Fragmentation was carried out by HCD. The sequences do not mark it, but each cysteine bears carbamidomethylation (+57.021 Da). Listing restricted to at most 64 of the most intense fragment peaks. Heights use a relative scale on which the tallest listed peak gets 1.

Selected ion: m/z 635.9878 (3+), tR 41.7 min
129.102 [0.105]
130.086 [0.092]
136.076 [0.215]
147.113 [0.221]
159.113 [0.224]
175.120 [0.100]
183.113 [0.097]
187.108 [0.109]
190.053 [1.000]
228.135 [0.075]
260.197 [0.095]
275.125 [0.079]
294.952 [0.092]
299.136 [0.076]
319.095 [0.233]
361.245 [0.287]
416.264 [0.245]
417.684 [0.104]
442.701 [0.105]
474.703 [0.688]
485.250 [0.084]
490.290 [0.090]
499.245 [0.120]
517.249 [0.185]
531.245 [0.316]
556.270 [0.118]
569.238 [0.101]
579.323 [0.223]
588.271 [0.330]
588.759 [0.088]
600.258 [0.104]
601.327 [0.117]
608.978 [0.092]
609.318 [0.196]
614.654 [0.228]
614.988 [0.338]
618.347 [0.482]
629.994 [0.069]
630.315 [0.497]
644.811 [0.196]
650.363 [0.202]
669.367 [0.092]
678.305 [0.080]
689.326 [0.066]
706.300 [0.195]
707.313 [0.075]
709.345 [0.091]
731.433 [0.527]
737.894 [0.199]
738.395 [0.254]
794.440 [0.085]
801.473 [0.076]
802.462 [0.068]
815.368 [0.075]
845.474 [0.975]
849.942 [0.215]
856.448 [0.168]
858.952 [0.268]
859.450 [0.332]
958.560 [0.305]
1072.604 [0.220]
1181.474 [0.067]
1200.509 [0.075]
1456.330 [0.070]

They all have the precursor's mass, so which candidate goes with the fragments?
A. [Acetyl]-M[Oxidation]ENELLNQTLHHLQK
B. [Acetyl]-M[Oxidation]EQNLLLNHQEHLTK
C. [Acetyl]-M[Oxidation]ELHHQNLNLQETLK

Candidate C.

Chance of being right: 0.99
Annotated peaks: [(129.102, "y1-H2O"), (130.086, "y1-NH3"), (147.113, "y1"), (190.053, "b1"), (228.135, "NL internal"), (260.197, "y2"), (275.125, "HH internal"), (319.095, "b2"), (361.245, "y3"), (417.684, "b6^2"), (474.703, "b7^2"), (490.290, "y4"), (531.245, "b8^2"), (569.238, "b4"), (588.271, "b9^2"), (601.327, "y5-NH3"), (614.654, "p-CH4SO^3"), (614.988, "p-CH4SO^3 isotope"), (618.347, "y5"), (629.994, "p-H2O^3"), (630.315, "p-NH3^3"), (644.811, "b10^2"), (669.367, "y11^2"), (678.305, "a5"), (706.300, "b5"), (731.433, "y6"), (737.894, "y12^2"), (738.395, "y12^2 isotope"), (794.440, "y13^2"), (815.368, "b13-NH3^2"), (845.474, "y7"), (849.942, "y14-H2O^2"), (858.952, "y14^2"), (859.450, "y14^2 isotope"), (958.560, "y8"), (1072.604, "y9")]